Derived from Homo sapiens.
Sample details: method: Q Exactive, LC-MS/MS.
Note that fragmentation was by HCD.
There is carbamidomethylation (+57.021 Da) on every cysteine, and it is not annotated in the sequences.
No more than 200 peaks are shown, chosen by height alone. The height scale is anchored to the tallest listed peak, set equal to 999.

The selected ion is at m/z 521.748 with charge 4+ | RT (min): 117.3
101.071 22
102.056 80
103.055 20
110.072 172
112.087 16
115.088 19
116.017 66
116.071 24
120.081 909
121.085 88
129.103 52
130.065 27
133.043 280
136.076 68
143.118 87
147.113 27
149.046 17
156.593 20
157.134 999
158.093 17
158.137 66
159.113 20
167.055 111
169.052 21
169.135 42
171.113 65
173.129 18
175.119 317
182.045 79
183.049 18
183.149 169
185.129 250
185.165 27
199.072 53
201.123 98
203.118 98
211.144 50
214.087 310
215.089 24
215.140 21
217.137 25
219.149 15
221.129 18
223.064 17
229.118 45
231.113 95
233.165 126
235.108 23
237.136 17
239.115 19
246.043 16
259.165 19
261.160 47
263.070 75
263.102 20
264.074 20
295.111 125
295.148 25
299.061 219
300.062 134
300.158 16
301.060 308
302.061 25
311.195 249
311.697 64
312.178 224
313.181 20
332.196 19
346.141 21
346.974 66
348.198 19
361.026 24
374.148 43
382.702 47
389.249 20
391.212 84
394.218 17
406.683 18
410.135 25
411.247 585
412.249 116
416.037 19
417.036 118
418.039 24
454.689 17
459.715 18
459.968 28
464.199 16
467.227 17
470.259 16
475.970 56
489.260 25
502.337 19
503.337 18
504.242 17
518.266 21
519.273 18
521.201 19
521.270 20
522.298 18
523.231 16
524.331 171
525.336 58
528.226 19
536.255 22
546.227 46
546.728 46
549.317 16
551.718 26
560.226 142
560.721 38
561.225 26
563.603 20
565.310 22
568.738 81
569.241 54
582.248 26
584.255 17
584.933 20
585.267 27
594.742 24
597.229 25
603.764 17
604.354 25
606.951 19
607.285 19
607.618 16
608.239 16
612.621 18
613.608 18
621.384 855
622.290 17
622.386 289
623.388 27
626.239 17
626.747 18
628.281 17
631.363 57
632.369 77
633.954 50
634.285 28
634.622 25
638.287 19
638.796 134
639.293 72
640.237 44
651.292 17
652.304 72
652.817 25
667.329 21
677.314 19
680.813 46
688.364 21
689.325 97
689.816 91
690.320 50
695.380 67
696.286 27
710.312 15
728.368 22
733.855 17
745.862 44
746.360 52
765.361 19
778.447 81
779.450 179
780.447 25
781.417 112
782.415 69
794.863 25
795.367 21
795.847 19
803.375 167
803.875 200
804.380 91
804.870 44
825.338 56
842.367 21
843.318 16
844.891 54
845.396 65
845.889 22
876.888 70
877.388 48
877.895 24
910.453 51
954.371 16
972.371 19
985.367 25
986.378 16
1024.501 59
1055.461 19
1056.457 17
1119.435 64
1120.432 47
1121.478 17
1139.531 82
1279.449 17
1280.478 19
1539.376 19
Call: ALFM[+15.9949]DITHDNECPIVHR
Confidence: 0.99
Share of listed intensity explained: 62% | Bond coverage: 15 of 16 | Source protein: Glycogen debranching enzyme (AGL, P35573) | Taxon: Homo sapiens | Precursor neutral mass: 2082.963 Da | Order not fixed by the main ion series: A1-L2
Peak labels: 102.056 immonium E, 110.072 immonium H, 112.087 immonium R-NH3, 120.081 immonium F, 121.085 immonium F 13C, 133.043 immonium C(cam), 156.593 y2++, 157.134 a2, 158.093 y1-NH3, 158.137 a2 13C, 175.119 y1, 183.149 internal-PI-CO, 185.129 b2, 201.123 internal-DI-CO, 211.144 internal-PI, 215.140 internal-IT, 229.118 internal-DI, 233.165 internal-LF-CO, 237.136 internal-VH, 239.115 internal-TH, 261.160 internal-LF, 263.070 internal-M[+15.9949]D, 264.074 internal-M[+15.9949]D 13C, 295.111 internal-FM[+15.9949], 295.148 y2-NH3, 311.195 y5++, 311.697 y5++ 13C, 312.178 y2, 313.181 y2 13C, 332.196 b3, 391.212 y6++, 394.218 y3-NH3, 410.135 internal-FM[+15.9949]D, 411.247 y3, 412.249 y3 13C, 467.227 internal-DITH, 504.242 y8-NH3++, 524.331 y4, 525.336 y4 13C, 584.933 y14+++, 585.267 y14+++ 13C, 604.354 y5-NH3, 621.384 y5, 622.386 y5 13C, 623.388 y5 13C2, 633.954 y15+++, 634.285 y15+++ 13C, 634.622 y15+++ 13C2, 638.796 y10++, 639.293 y10++ 13C, 680.813 y11-NH3++, 689.325 y11++, 745.862 y12++, 746.360 y12++ 13C, 781.417 y6, 782.415 y6 13C, 794.863 y13-NH3++, 795.367 y13-NH3++ 13C, 803.375 y13++, 803.875 y13++ 13C, 804.380 y13++ 13C2, 844.891 y14-CH4SO++, 845.396 y14-CH4SO++ 13C, 876.888 y14++, 877.388 y14++ 13C, 877.895 y14++ 13C2, 910.453 y7, 1024.501 y8, 1139.531 y9